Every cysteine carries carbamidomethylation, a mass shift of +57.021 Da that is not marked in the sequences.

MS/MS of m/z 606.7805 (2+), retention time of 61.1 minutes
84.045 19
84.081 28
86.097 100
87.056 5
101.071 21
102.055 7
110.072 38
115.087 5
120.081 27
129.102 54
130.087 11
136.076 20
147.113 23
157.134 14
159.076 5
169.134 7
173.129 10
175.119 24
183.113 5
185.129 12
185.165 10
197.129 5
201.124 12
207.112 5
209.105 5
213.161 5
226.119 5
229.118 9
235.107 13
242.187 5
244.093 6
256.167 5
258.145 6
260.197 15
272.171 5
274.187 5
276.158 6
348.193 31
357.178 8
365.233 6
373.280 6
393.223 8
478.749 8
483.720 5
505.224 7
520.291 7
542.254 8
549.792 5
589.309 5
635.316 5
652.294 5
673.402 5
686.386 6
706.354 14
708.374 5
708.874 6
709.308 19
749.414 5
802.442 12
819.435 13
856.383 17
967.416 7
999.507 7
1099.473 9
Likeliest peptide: IDQFGFNDEK
Certainty: 99%
Modifications: none; Mass error: +0.5 ppm; Explained intensity: 51%; Species: Homo sapiens; Neutral mass: 1211.546 Da; Order not shown by the fragments: N7-D8
Fragment ions: 84.05 -> imm E-H2O | 84.08 -> imm K-NH3 | 86.10 -> imm L/I | 87.06 -> imm N | 101.07 -> imm Q | 102.06 -> imm E | 120.08 -> imm F | 129.10 -> y1-H2O | 130.09 -> y1-NH3 | 147.11 -> y1 | 201.12 -> a2 | 229.12 -> b2 | 258.15 -> y2-H2O | 276.16 -> y2 | 357.18 -> b3 | 483.72 -> y8-H2O++ | 505.22 -> y4 | 652.29 -> y5 | 709.31 -> y6 | 856.38 -> y7 | 967.42 -> y8-NH3 | 1099.47 -> y9

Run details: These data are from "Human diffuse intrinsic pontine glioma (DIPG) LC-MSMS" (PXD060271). Biological source: Homo sapiens. Experimental condition: material: cells; extract: anti-Flag immunoprecipitation. Digestion was done with trypsin. The instrument in this experiment was Q Exactive HF; ions were fragmented by HCD.